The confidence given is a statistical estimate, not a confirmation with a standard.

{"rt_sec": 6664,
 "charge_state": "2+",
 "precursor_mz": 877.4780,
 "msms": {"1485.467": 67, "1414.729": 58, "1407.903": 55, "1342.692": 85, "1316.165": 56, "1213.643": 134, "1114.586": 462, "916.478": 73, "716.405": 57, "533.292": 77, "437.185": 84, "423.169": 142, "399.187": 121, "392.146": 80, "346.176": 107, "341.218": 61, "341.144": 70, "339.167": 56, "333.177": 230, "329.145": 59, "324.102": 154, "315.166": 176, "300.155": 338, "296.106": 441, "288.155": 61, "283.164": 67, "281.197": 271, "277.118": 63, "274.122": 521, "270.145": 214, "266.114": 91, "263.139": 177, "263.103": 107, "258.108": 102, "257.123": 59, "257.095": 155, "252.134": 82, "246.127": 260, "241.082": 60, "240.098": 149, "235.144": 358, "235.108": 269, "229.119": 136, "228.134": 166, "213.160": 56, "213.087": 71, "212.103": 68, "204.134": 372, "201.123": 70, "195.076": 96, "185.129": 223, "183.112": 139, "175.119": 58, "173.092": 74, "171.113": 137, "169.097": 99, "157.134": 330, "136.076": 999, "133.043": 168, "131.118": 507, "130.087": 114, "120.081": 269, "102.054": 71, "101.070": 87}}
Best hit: GAVLAEVPTAEVTGQVGR, high
Modified residues: none
Chemical formula: C75H128N22O26
Theoretical neutral mass: 1752.9370 Da
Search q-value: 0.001
Source protein: Selenoprotein W-related protein (MGAL_10B004059, A0A8B6EGA8)
Residues whose order the peaks leave open: G1-V3, P8-T9, A10-E11, V12-G17
Interpreted peaks: 101.070 -> a2 | 102.054 -> immonium E | 175.119 -> y1 | 228.134 -> b3 | 341.218 -> b4 | 716.405 -> y7 | 916.478 -> y9 | 1114.586 -> y11 | 1213.643 -> y12 | 1342.692 -> y13

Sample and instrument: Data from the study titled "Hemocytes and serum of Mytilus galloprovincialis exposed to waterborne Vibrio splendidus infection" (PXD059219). Sample species: Mytilus galloprovincialis. Conditions of this sample: run type: fraction series; material: hemocytes; tmt mix: 5 control and 5 Vibrio splendidus infected pools; fraction: high pH fraction 2. For digestion, trypsin was used. Acquired on LTQ Orbitrap Elite.